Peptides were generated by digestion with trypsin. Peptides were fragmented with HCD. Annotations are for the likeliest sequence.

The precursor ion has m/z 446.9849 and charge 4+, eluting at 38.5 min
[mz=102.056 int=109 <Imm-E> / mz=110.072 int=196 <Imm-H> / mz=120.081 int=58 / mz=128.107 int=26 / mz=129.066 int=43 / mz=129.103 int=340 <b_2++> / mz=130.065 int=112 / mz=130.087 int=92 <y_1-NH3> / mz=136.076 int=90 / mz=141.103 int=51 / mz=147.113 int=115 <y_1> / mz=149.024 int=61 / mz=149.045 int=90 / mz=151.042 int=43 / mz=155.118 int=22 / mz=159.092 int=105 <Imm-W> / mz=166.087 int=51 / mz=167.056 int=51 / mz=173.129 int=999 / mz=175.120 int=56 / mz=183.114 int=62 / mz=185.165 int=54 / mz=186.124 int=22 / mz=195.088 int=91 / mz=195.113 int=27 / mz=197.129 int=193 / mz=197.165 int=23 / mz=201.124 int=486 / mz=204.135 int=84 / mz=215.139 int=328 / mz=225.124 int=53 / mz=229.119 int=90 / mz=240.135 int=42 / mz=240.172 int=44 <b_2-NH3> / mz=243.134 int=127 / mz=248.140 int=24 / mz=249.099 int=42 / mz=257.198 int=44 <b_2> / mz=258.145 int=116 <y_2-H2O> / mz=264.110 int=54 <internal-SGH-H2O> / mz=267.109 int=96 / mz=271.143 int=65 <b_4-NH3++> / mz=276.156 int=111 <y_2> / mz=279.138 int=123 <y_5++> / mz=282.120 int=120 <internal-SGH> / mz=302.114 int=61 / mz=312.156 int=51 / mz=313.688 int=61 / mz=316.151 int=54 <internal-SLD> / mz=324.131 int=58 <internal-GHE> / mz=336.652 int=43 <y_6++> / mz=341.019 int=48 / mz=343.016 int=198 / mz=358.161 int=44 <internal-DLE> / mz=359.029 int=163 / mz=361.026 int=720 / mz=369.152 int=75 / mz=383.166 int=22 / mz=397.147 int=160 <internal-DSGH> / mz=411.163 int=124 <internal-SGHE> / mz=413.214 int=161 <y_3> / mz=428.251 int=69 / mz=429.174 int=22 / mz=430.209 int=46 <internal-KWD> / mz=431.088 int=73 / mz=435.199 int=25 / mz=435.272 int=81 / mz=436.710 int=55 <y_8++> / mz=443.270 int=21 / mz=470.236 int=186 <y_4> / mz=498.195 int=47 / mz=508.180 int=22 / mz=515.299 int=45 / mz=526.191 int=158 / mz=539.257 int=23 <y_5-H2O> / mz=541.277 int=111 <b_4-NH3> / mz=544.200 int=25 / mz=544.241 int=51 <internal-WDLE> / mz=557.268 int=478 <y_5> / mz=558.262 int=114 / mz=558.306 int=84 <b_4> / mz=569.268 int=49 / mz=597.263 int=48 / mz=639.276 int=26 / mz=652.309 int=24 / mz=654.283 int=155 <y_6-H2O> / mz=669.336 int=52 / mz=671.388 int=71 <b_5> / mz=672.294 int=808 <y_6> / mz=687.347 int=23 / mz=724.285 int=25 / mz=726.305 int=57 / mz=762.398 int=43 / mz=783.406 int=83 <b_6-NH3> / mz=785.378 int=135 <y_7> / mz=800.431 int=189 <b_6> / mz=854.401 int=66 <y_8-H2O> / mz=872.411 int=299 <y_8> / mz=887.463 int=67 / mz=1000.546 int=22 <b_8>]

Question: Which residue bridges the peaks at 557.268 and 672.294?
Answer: The residue mass of aspartate (D) is 115.027, which matches the gap of 115.026.

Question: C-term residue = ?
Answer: Residue: lysine (K).

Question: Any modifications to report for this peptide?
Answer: None.

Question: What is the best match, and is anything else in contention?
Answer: KKWDLEISLDSGHEK
Probability: 99%
Other candidates: none

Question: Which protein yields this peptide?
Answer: High affinity immunoglobulin gamma Fc receptor I (FCGR1A, P12314, Homo sapiens), residues 321 to 335.

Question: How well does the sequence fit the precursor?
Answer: Using the theoretical m/z of 446.9849, one obtains an error of 0.0 ppm.